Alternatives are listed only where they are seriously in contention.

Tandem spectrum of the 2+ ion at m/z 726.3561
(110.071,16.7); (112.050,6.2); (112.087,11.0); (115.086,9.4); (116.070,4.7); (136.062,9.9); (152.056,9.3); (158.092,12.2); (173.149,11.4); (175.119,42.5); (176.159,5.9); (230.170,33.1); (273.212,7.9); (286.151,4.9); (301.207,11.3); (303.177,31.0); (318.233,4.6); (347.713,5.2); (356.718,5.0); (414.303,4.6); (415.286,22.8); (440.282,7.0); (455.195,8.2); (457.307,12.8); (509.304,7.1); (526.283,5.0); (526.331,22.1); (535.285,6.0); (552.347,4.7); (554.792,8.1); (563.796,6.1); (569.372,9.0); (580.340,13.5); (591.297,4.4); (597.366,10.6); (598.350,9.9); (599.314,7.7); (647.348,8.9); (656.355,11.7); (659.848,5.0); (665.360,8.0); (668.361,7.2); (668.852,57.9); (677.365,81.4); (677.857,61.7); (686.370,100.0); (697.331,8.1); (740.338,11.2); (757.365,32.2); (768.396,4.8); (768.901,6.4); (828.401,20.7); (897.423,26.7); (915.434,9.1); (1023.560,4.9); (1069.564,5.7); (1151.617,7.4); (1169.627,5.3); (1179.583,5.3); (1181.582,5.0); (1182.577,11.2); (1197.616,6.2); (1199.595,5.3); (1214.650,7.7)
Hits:
- [TMT6plex]-ARS[Phospho]APPMEGAR | near certain, 99%
PTMs: a TMT 6/10/11-plex tag on the N-terminus and phosphorylation on S3
Formula: C54[13C]4H100N18[15N]O20PS
Monoisotopic mass: 1450.6955 Da
Bonds covered: 6 of 10
Organism: Homo sapiens
Precursor neutral mass: 1450.698 Da
Annotated peaks: 112.087 imm(R-NH3); 158.092 y1-NH3; 175.119 y1; 230.170 cleaved tag; 273.212 a1; 286.151 y3-NH3; 301.207 b1; 303.177 y3; 347.713 b5-H3PO4(2+); 440.282 b2-NH3; 455.195 int. PPME; 457.307 b2; 526.283 b8-H3PO4(2+); 526.331 b3-H3PO4; 554.792 b9-H3PO4(2+); 597.366 b4-H3PO4; 677.365 precursor-H3PO4(2+); 740.338 y7-NH3; 757.365 y7; 828.401 y8; 897.423 y9-H3PO4

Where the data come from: Taxonomy: Homo sapiens. Protease: trypsin. Mass spectrometer: Q Exactive.